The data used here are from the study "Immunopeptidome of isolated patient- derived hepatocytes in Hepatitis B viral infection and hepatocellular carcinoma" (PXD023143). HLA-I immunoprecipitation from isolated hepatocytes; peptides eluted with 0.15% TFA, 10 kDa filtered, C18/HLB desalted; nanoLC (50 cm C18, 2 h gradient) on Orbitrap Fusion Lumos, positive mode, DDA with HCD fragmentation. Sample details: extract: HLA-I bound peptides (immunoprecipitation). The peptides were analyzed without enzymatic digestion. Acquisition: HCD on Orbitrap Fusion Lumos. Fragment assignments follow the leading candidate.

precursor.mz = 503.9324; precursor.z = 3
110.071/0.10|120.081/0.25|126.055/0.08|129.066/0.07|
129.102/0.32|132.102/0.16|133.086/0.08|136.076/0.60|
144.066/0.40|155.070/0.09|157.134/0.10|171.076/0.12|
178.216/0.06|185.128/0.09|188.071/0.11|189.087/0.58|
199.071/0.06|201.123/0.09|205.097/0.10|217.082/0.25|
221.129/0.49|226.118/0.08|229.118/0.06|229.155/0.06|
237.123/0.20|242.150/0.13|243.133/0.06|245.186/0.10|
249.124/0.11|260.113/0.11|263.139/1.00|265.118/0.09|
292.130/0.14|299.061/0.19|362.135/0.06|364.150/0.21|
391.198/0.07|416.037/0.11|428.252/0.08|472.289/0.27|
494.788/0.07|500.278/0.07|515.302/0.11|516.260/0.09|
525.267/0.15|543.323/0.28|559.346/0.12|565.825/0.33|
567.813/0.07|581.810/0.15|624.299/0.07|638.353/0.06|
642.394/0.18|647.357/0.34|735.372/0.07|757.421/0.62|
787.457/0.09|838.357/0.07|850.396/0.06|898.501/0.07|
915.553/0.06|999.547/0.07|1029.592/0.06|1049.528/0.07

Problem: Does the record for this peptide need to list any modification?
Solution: No modification to report.

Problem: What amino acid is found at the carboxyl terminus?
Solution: Leucine or isoleucine, L/I.

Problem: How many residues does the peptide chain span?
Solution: 13 residues in total.

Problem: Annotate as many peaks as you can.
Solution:
- y1 +L, 132.102
- y2 +L, 245.186
- y5 +DKA, 559.346
- y7 +DL, 787.457
- y8 +K, 915.553
- y9 +N, 1029.592
- y9^2, 515.302
- y10^2 +T, 565.825
- y11^2 +Y, 647.357
- b2 +DT, 217.082
- b7, 838.357
- y11-18^2, 638.353
- b2-18, 199.071
- b3-18, 362.135
- b11-18^2, 624.299
- a2, 189.087
- internal LDKA, 428.252
- imm(Y), 136.076

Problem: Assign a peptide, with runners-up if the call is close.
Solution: DTYTNKDLDKALL 99%
Looks chimeric with: TFDVAPSRL, charge 2, m/z 503.27; its peaks: b2 249.124, b3 364.150, y4 472.289, y5 543.323, y6 642.394, y7 757.421